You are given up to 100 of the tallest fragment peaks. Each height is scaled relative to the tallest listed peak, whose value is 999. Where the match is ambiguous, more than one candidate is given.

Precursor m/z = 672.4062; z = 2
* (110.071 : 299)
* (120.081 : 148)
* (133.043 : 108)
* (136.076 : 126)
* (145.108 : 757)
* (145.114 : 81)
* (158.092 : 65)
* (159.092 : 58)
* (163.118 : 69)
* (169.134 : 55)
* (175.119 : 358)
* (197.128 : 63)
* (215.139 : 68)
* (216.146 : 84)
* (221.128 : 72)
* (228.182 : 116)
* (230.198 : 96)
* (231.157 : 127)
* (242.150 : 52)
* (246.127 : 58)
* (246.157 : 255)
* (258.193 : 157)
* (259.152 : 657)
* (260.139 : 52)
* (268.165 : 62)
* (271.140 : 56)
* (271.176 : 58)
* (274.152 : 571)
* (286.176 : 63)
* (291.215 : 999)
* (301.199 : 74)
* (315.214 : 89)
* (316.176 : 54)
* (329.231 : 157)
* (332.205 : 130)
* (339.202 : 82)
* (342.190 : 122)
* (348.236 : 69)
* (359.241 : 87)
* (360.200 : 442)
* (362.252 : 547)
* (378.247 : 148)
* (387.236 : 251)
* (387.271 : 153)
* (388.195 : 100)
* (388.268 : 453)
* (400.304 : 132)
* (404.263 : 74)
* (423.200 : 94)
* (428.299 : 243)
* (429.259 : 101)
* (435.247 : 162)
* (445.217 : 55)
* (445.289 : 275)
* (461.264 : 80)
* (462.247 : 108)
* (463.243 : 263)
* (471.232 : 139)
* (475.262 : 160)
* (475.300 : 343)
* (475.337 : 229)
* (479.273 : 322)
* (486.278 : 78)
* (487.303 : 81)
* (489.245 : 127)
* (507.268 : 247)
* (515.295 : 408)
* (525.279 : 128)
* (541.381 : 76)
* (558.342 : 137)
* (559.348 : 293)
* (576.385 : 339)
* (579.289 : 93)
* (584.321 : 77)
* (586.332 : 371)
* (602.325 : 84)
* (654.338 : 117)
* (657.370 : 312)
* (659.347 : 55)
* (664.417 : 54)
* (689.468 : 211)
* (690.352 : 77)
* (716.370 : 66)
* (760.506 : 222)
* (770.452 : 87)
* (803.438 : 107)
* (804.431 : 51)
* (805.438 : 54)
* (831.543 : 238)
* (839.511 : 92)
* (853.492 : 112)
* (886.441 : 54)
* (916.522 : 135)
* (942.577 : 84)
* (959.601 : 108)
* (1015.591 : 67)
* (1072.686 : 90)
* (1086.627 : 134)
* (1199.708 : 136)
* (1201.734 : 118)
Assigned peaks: 175.119 is y1 +R, 475.262 is y4 +SNV, 690.352 is y6 +TN, 803.438 is y7 +I, 916.522 is y8 +L, 1015.591 is y9 +V, 1086.627 is y10 +A, 258.193 is b1 +(itraq4)-L, 329.231 is b2 +A, 428.299 is b3 +V, 541.381 is b4 +L, 158.092 is y1-NH3, 230.198 is a1, 400.304 is a3, 145.108 is intact tag
Best match: (itraq4)-LAVLITNSNVR [90%]
Modifications: an iTRAQ 4-plex tag on the N-terminus
Formula: C56[13C]3H106N17[15N]O17
Calculated mass: 1342.8054 Da
Matched intensity: 16%
Cleavages seen: 7 of 10
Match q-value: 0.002
Neutral mass: 1342.798 Da
Order taken from the database: T6-N7, S8-V10

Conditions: The sample originates from Mus musculus. Recorded for this sample: material: sperm; itraq mix: Cmtm4 knockout and wild type. The digest was prepared with trypsin. MS/MS acquired on Q Exactive.